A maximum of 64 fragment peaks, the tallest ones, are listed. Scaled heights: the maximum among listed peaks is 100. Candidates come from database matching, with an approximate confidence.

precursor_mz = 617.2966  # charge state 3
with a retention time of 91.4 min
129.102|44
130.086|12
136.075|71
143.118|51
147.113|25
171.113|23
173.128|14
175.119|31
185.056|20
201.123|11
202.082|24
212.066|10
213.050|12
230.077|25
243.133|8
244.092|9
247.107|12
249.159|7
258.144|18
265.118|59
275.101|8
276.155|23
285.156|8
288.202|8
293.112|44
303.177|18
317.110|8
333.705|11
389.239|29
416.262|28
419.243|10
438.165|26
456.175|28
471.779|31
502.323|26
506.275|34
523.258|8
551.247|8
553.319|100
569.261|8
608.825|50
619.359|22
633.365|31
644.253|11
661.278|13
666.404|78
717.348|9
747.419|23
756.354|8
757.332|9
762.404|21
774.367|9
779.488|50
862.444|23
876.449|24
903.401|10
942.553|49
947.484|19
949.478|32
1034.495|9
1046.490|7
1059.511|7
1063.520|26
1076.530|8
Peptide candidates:
#1 DNSDKTLEANEMLLEK, strong
Modified residues: none; Monoisotopic mass: 1848.8775 Da; Error: -5.2 ppm; Bonds covered: 12 of 15; From protein: Myomegalin (PDE4DIP, Q5VU43); Location: 461-476; Protein's organism: Homo sapiens; Residues whose order the peaks leave open: D1-N2, D4-T6
Fragment assignments: 147.113 (y1), 276.155 (y2), 389.239 (y3), 502.323 (y4), 633.365 (y5), 762.404 (y6), 876.449 (y7), 947.484 (y8), 1076.530 (y9), 230.077 (b2), 317.110 (b3), 661.278 (b6), 774.367 (b7), 903.401 (b8), 129.102 (y1-H2O), 130.086 (y1-NH3), 258.144 (y2-H2O), 1059.511 (y9-NH3), 212.066 (b2-H2O), 213.050 (b2-NH3), 644.253 (b6-NH3), 756.354 (b7-H2O), 757.332 (b7-NH3), 202.082 (a2)
Probable co-eluting peptide: EYYLLHLQR (2+, m/z 617.83): 175.119 (y1), 293.112 (b2), 303.177 (y2), 416.262 (y3), 456.175 (b3), 553.319 (y4), 569.261 (b4), 666.404 (y5), 779.488 (y6), 942.553 (y7)

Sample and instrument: The study covers Homo sapiens and Mus musculus. Proteins were cut into peptides with trypsin. The spectra were recorded on Q Exactive.